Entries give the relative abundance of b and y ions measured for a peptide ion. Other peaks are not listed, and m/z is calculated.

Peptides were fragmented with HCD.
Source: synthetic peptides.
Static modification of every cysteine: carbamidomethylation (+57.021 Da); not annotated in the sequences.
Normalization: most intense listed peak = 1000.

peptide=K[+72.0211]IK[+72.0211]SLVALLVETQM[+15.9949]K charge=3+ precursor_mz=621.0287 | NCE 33
mz=147.11 h=85 assignment=y1, mz=294.15 h=271 assignment=y2, mz=314.21 h=137 assignment=b2, mz=357.72 h=45 assignment=b5 2+, mz=376.19 h=28 assignment=y6 2+, mz=407.26 h=214 assignment=b6 2+, mz=422.21 h=90 assignment=y3, mz=432.73 h=20 assignment=y7 2+, mz=442.78 h=267 assignment=b7 2+, mz=499.32 h=67 assignment=b8 2+,
mz=514.32 h=317 assignment=b3, mz=523.25 h=543 assignment=y4, mz=555.86 h=25 assignment=b9 2+, mz=601.36 h=182 assignment=b4, mz=652.30 h=706 assignment=y5, mz=714.44 h=344 assignment=b5, mz=751.37 h=1000 assignment=y6, mz=813.51 h=505 assignment=b6, mz=864.45 h=404 assignment=y7, mz=884.55 h=846 assignment=b7,
mz=977.53 h=104 assignment=y8, mz=997.63 h=256 assignment=b8, mz=1048.57 h=68 assignment=y9, mz=1110.71 h=31 assignment=b9

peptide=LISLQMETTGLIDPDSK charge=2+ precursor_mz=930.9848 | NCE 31
mz=147.11 h=456 assignment=y1, mz=227.18 h=481 assignment=b2, mz=234.14 h=428 assignment=y2, mz=314.21 h=404 assignment=b3, mz=349.17 h=102 assignment=y3, mz=427.29 h=50 assignment=b4, mz=446.22 h=1000 assignment=y4, mz=555.35 h=47 assignment=b5, mz=561.25 h=397 assignment=y5, mz=588.29 h=77 assignment=y11 2+,
mz=686.39 h=5 assignment=b6, mz=717.84 h=24 assignment=y13 2+, mz=787.42 h=96 assignment=y7, mz=815.43 h=73 assignment=b7, mz=844.44 h=171 assignment=y8, mz=874.44 h=62 assignment=y16 2+, mz=916.48 h=21 assignment=b8, mz=945.49 h=121 assignment=y9, mz=1017.53 h=19 assignment=b9, mz=1046.54 h=187 assignment=y10,
mz=1074.55 h=76 assignment=b10, mz=1175.58 h=280 assignment=y11, mz=1300.72 h=5 assignment=b12, mz=1306.62 h=204 assignment=y12, mz=1434.68 h=104 assignment=y13, mz=1547.76 h=11 assignment=y14, mz=1634.79 h=41 assignment=y15

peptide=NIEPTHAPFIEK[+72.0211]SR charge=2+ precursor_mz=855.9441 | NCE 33
mz=175.12 h=253 assignment=y1, mz=228.13 h=251 assignment=b2, mz=262.15 h=21 assignment=y2, mz=357.18 h=125 assignment=b3, mz=462.27 h=64 assignment=y3, mz=578.81 h=62 assignment=y9 2+, mz=591.31 h=33 assignment=y4, mz=629.33 h=22 assignment=y10 2+, mz=677.86 h=197 assignment=y11 2+, mz=692.34 h=48 assignment=b6,
mz=704.39 h=32 assignment=y5, mz=763.37 h=74 assignment=b7, mz=851.46 h=39 assignment=y6, mz=948.51 h=1000 assignment=y7, mz=1019.55 h=373 assignment=y8, mz=1156.61 h=123 assignment=y9, mz=1257.66 h=59 assignment=y10, mz=1354.71 h=432 assignment=y11, mz=1483.75 h=70 assignment=y12

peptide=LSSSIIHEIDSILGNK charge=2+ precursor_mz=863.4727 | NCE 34
mz=147.11 h=1000 assignment=y1, mz=201.12 h=636 assignment=b2, mz=261.16 h=358 assignment=y2, mz=288.16 h=244 assignment=b3, mz=318.18 h=935 assignment=y3, mz=375.19 h=140 assignment=b4, mz=431.26 h=571 assignment=y4, mz=488.27 h=226 assignment=b5, mz=544.35 h=113 assignment=y5, mz=563.30 h=447 assignment=y10 2+,
mz=631.38 h=258 assignment=y6, mz=738.41 h=237 assignment=b7, mz=746.40 h=189 assignment=y7, mz=859.49 h=348 assignment=y8, mz=867.46 h=403 assignment=b8, mz=988.53 h=477 assignment=y9, mz=1095.57 h=329 assignment=b10, mz=1125.59 h=900 assignment=y10, mz=1182.60 h=376 assignment=b11, mz=1238.67 h=460 assignment=y11,
mz=1295.68 h=124 assignment=b12

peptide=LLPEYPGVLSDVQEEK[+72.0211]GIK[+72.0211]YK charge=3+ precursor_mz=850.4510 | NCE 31
mz=147.11 h=359 assignment=y1, mz=227.18 h=179 assignment=b2, mz=310.18 h=531 assignment=y2, mz=312.19 h=7 assignment=y4 2+, mz=324.23 h=89 assignment=b3, mz=340.70 h=12 assignment=y5 2+, mz=440.76 h=87 assignment=y6 2+, mz=453.27 h=61 assignment=b4, mz=505.28 h=101 assignment=y7 2+, mz=510.29 h=686 assignment=y3,
mz=569.80 h=27 assignment=y8 2+, mz=616.33 h=192 assignment=b5, mz=623.38 h=136 assignment=y4, mz=633.83 h=19 assignment=y9 2+, mz=680.40 h=581 assignment=y5, mz=683.37 h=132 assignment=y10 2+, mz=770.41 h=1000 assignment=b7, mz=869.48 h=86 assignment=b8, mz=880.51 h=374 assignment=y6, mz=890.47 h=74 assignment=y14 2+,
mz=935.48 h=10 assignment=b16 2+, mz=967.51 h=65 assignment=y16 2+, mz=982.56 h=37 assignment=b9, mz=1009.56 h=148 assignment=y7, mz=1049.04 h=38 assignment=y17 2+, mz=1120.59 h=45 assignment=b19 2+, mz=1138.60 h=319 assignment=y8, mz=1162.09 h=65 assignment=y19 2+, mz=1184.62 h=89 assignment=b11, mz=1266.66 h=115 assignment=y9,
mz=1365.73 h=36 assignment=y10, mz=1411.75 h=20 assignment=b13, mz=1480.75 h=47 assignment=y11, mz=1567.79 h=48 assignment=y12, mz=1669.83 h=29 assignment=b15

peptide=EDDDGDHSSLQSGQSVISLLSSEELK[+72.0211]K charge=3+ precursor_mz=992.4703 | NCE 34
mz=147.11 h=166 assignment=y1, mz=245.08 h=53 assignment=b2, mz=347.23 h=585 assignment=y2, mz=460.31 h=202 assignment=y3, mz=589.36 h=204 assignment=y4, mz=643.74 h=39 assignment=b12 2+, mz=672.25 h=40 assignment=b13 2+, mz=718.40 h=155 assignment=y5, mz=736.28 h=96 assignment=b14 2+, mz=779.80 h=222 assignment=b15 2+,
mz=784.24 h=60 assignment=b7, mz=805.43 h=392 assignment=y6, mz=829.33 h=42 assignment=b16 2+, mz=871.27 h=100 assignment=b8, mz=892.46 h=1000 assignment=y7, mz=958.30 h=143 assignment=b9, mz=1005.55 h=752 assignment=y8, mz=1071.39 h=255 assignment=b10, mz=1118.63 h=272 assignment=y9, mz=1199.44 h=532 assignment=b11,
mz=1205.66 h=826 assignment=y10, mz=1286.48 h=153 assignment=b12, mz=1318.75 h=441 assignment=y11, mz=1343.50 h=130 assignment=b13, mz=1417.81 h=66 assignment=y12, mz=1471.56 h=86 assignment=b14, mz=1504.85 h=100 assignment=y13, mz=1558.59 h=60 assignment=b15

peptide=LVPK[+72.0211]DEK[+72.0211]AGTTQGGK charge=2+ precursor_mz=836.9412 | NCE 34
mz=147.11 h=132 assignment=y1, mz=204.13 h=86 assignment=y2, mz=213.16 h=46 assignment=b2, mz=261.16 h=213 assignment=y3, mz=389.21 h=107 assignment=y4, mz=490.26 h=116 assignment=y5, mz=591.31 h=32 assignment=y6, mz=648.33 h=277 assignment=y7, mz=682.34 h=37 assignment=y12 2+, mz=719.37 h=308 assignment=y8,
mz=730.86 h=1000 assignment=y13 2+, mz=754.40 h=18 assignment=b6, mz=919.48 h=177 assignment=y9, mz=1048.53 h=127 assignment=y10, mz=1163.55 h=472 assignment=y11, mz=1363.67 h=138 assignment=y12, mz=1460.72 h=277 assignment=y13

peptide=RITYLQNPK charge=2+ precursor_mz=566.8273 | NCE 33
mz=147.11 h=160 assignment=y1, mz=244.17 h=960 assignment=y2, mz=270.19 h=17 assignment=b2, mz=324.20 h=38 assignment=b5 2+, mz=358.21 h=139 assignment=y3, mz=371.24 h=35 assignment=b3, mz=388.23 h=16 assignment=b6 2+, mz=445.25 h=15 assignment=b7 2+, mz=486.27 h=29 assignment=y4, mz=534.30 h=213 assignment=b4,
mz=599.35 h=23 assignment=y5, mz=647.39 h=341 assignment=b5, mz=762.41 h=17 assignment=y6, mz=775.45 h=576 assignment=b6, mz=863.46 h=35 assignment=y7, mz=889.49 h=1000 assignment=b7, mz=976.55 h=41 assignment=y8, mz=986.54 h=12 assignment=b8

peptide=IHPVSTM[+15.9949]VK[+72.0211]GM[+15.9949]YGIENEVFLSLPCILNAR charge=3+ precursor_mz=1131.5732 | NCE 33
mz=175.12 h=1000 assignment=y1, mz=251.15 h=904 assignment=b2, mz=473.28 h=232 assignment=y4, mz=643.32 h=356 assignment=b11 2+, mz=881.45 h=480 assignment=b8, mz=995.97 h=496 assignment=b17 2+, mz=1081.57 h=792 assignment=b9, mz=1128.06 h=307 assignment=y19 2+, mz=1285.63 h=323 assignment=b11

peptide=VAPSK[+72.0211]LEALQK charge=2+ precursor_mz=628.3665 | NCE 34
mz=147.11 h=231 assignment=y1, mz=171.11 h=319 assignment=b2, mz=268.17 h=17 assignment=b3, mz=275.17 h=91 assignment=y2, mz=388.26 h=44 assignment=y3, mz=399.22 h=31 assignment=b7 2+, mz=451.27 h=17 assignment=y7 2+, mz=459.29 h=137 assignment=y4, mz=494.79 h=28 assignment=y8 2+, mz=543.31 h=1000 assignment=y9 2+,
mz=555.31 h=29 assignment=b5, mz=578.83 h=78 assignment=y10 2+, mz=588.34 h=146 assignment=y5, mz=701.42 h=242 assignment=y6, mz=901.54 h=155 assignment=y7, mz=988.57 h=337 assignment=y8, mz=1085.62 h=327 assignment=y9, mz=1156.66 h=16 assignment=y10

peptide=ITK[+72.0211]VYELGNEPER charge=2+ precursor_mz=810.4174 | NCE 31
mz=175.12 h=1000 assignment=y1, mz=215.14 h=104 assignment=b2, mz=304.16 h=93 assignment=y2, mz=351.16 h=82 assignment=y6 2+, mz=403.72 h=51 assignment=b6 2+, mz=415.26 h=189 assignment=b3, mz=472.23 h=88 assignment=y8 2+, mz=514.32 h=222 assignment=b4, mz=530.26 h=77 assignment=y4, mz=610.31 h=52 assignment=b10 2+,
mz=644.30 h=170 assignment=y5, mz=701.32 h=394 assignment=y6, mz=723.36 h=32 assignment=b12 2+, mz=806.43 h=67 assignment=b6, mz=814.41 h=302 assignment=y7, mz=943.45 h=509 assignment=y8, mz=976.53 h=60 assignment=b8, mz=1106.51 h=971 assignment=y9, mz=1205.58 h=508 assignment=y10, mz=1405.70 h=112 assignment=y11,
mz=1445.72 h=27 assignment=b12, mz=1506.74 h=11 assignment=y12

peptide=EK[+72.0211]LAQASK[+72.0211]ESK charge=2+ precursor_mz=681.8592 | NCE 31
mz=147.11 h=581 assignment=y1, mz=234.14 h=97 assignment=y2, mz=330.17 h=582 assignment=b2, mz=361.19 h=13 assignment=y6 2+, mz=363.19 h=148 assignment=y3, mz=443.25 h=188 assignment=b3, mz=500.77 h=26 assignment=b8 2+, mz=514.29 h=81 assignment=b4, mz=563.30 h=105 assignment=y4, mz=642.35 h=88 assignment=b5,
mz=650.34 h=293 assignment=y5, mz=713.38 h=1000 assignment=b6, mz=721.37 h=345 assignment=y6, mz=800.41 h=38 assignment=b7, mz=849.43 h=297 assignment=y7, mz=920.47 h=462 assignment=y8

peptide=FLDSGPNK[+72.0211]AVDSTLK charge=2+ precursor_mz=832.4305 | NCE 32
mz=147.11 h=526 assignment=y1, mz=260.20 h=241 assignment=y2, mz=261.16 h=888 assignment=b2, mz=361.24 h=152 assignment=y3, mz=376.19 h=548 assignment=b3, mz=448.28 h=398 assignment=y4, mz=463.22 h=168 assignment=b4, mz=466.23 h=104 assignment=b8 2+, mz=524.29 h=164 assignment=y9 2+, mz=563.30 h=775 assignment=y5,
mz=572.81 h=904 assignment=y10 2+, mz=601.32 h=379 assignment=y11 2+, mz=644.84 h=151 assignment=y12 2+, mz=662.37 h=396 assignment=y6, mz=702.35 h=186 assignment=y13 2+, mz=733.41 h=1000 assignment=y7, mz=758.90 h=31 assignment=y14 2+, mz=931.45 h=61 assignment=b8, mz=933.53 h=342 assignment=y8, mz=1047.57 h=138 assignment=y9,
mz=1144.62 h=829 assignment=y10, mz=1201.64 h=760 assignment=y11, mz=1288.67 h=405 assignment=y12, mz=1303.62 h=38 assignment=b12, mz=1403.70 h=388 assignment=y13, mz=1516.79 h=23 assignment=y14

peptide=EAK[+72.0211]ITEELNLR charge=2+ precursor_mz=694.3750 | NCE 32
mz=175.12 h=202 assignment=y1, mz=201.09 h=21 assignment=b2, mz=288.20 h=47 assignment=y2, mz=401.20 h=436 assignment=b3, mz=402.25 h=41 assignment=y3, mz=514.29 h=35 assignment=b4, mz=515.33 h=82 assignment=y4, mz=594.34 h=7 assignment=y9 2+, mz=644.37 h=125 assignment=y5, mz=744.38 h=4 assignment=b6,
mz=773.42 h=193 assignment=y6, mz=873.42 h=2 assignment=b7, mz=874.46 h=1000 assignment=y7, mz=987.55 h=498 assignment=y8, mz=1187.66 h=51 assignment=y9, mz=1213.63 h=3 assignment=b10, mz=1258.70 h=18 assignment=y10